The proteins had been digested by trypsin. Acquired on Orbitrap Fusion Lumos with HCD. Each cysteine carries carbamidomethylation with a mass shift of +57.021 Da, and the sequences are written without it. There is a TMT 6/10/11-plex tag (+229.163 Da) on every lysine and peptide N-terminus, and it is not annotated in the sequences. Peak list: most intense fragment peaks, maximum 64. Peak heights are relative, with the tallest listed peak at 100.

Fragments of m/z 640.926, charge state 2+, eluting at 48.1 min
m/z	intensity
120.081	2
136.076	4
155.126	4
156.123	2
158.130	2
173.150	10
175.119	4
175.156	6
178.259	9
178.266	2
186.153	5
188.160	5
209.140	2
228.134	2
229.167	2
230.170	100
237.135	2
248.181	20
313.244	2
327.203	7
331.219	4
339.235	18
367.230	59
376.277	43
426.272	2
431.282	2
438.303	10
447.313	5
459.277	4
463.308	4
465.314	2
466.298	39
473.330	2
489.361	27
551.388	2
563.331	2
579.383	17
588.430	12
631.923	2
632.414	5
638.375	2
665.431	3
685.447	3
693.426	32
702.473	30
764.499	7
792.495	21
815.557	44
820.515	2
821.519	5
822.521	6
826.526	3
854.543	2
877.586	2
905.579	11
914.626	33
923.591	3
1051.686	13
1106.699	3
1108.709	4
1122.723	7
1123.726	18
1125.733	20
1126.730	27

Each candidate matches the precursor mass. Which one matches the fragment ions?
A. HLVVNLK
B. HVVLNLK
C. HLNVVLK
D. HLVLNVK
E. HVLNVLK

Answer: E
b and y ions that find a matching peak: 8 for A, 8 for B, 8 for C, 6 for D and 12 for E.

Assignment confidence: 99%
Matched peaks:
ion	m/z
y1	376.28
y2	489.36
y3	588.43
y4	702.47
y5	815.56
y6	914.63
b1	367.23
b2	466.30
b3	579.38
b4	693.43
b5	792.50
b6	905.58
y4-NH3	685.45
a1	339.24
a2	438.30
a3	551.39
a4	665.43
a5	764.50
a6	877.59
precursor-H2O 2+	631.92
precursor-NH3 2+	632.41
int LN	228.13
int VLN	327.20
int VLNV	426.27
whole tag	230.17